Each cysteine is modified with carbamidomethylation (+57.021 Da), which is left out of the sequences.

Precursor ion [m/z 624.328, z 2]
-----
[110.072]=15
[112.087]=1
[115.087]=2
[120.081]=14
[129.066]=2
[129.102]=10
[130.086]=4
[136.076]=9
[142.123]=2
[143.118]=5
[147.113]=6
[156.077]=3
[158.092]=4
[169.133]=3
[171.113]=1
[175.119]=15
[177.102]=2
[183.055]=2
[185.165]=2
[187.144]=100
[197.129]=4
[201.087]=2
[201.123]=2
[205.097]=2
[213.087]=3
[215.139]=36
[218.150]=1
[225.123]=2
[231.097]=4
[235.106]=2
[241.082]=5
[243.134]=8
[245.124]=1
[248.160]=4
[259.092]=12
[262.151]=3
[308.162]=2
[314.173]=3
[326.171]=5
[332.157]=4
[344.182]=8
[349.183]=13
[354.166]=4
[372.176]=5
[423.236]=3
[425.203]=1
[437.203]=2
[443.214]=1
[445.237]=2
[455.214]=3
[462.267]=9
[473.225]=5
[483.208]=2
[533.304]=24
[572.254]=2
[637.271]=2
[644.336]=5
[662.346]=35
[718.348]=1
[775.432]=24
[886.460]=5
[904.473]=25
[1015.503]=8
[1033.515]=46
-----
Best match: TLEEIEAISSR (99%)
Theoretical neutral mass: 1246.6405 Da; Matched intensity: 80%
Fragment annotation:
-----
[110.072]=15 (?)
[112.087]=1 (immonium R-NH3)
[115.087]=2 (?)
[120.081]=14 (?)
[129.066]=2 (?)
[129.102]=10 (?)
[130.086]=4 (?)
[136.076]=9 (?)
[142.123]=2 (?)
[143.118]=5 (?)
[147.113]=6 (?)
[156.077]=3 (?)
[158.092]=4 (y1-NH3)
[169.133]=3 (?)
[171.113]=1 (?)
[175.119]=15 (y1)
[177.102]=2 (?)
[183.055]=2 (?)
[185.165]=2 (?)
[187.144]=100 (a2)
[197.129]=4 (b2-H2O)
[201.087]=2 (EA internal)
[201.123]=2 (IS internal)
[205.097]=2 (?)
[213.087]=3 (?)
[215.139]=36 (b2)
[218.150]=1 (?)
[225.123]=2 (LE-H2O internal)
[231.097]=4 (EE-CO internal)
[235.106]=2 (?)
[241.082]=5 (EE-H2O internal)
[243.134]=8 (LE internal)
[245.124]=1 (y2-NH3)
[248.160]=4 (?)
[259.092]=12 (EE internal)
[262.151]=3 (y2)
[308.162]=2 (?)
[314.173]=3 (IEA internal)
[326.171]=5 (b3-H2O)
[332.157]=4 (y3-NH3)
[344.182]=8 (b3)
[349.183]=13 (y3)
[354.166]=4 (LEE-H2O internal)
[372.176]=5 (LEE internal)
[423.236]=3 (?)
[425.203]=1 (?)
[437.203]=2 (?)
[443.214]=1 (EIEA internal)
[445.237]=2 (y4-NH3)
[455.214]=3 (b4-H2O)
[462.267]=9 (y4)
[473.225]=5 (b4)
[483.208]=2 (?)
[533.304]=24 (y5)
[572.254]=2 (?)
[637.271]=2 (?)
[644.336]=5 (y6-H2O)
[662.346]=35 (y6)
[718.348]=1 (?)
[775.432]=24 (y7)
[886.460]=5 (y8-H2O)
[904.473]=25 (y8)
[1015.503]=8 (y9-H2O)
[1033.515]=46 (y9)
-----

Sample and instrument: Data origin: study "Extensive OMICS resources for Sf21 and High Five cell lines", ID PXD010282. Species listed for the study: Spodoptera frugiperda and Trichoplusia ni. Protein digestion was performed with trypsin. Processing: isotope clusters collapsed and converted to charge 1; other peaks left as measured.